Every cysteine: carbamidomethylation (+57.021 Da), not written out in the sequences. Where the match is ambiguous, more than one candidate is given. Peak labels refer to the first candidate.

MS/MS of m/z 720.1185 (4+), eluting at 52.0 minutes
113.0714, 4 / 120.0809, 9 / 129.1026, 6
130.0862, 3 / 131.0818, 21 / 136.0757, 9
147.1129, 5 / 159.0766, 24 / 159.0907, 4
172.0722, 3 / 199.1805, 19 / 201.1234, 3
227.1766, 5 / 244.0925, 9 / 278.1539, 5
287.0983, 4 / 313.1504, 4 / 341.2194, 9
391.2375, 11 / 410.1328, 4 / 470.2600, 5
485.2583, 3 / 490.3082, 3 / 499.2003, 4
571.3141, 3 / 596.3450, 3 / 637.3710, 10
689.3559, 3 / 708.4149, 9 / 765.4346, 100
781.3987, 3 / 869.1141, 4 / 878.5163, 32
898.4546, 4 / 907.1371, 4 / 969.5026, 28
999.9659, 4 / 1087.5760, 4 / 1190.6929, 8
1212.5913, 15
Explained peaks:
imm(F) 120.08
y1-H2O 129.10
y1-NH3 130.09
a2 131.08
imm(Y) 136.08
y1 147.11
b2 159.08
imm(W) 159.09
int. NG 172.07
int. GDA 244.09
y2 278.15
int. NGD 287.10
int. PSQ 313.15
y3 391.24
y4 490.31
y5 637.37
y6 708.41
y7 765.43
y8 878.52
b19(2+) 999.97
Candidates, best first:
#1 ASNGDAWVEAHGKLYSPSQIGAFVLMK selected as M+1 (very likely)
Mods: none
Share of listed intensity explained: 67%
Organism: Homo sapiens
Residues the ladder does not order: A1-S2, N3-Q19

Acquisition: The sample under study is from Homo sapiens. For digestion, trypsin was used. Peptide fragmentation: HCD.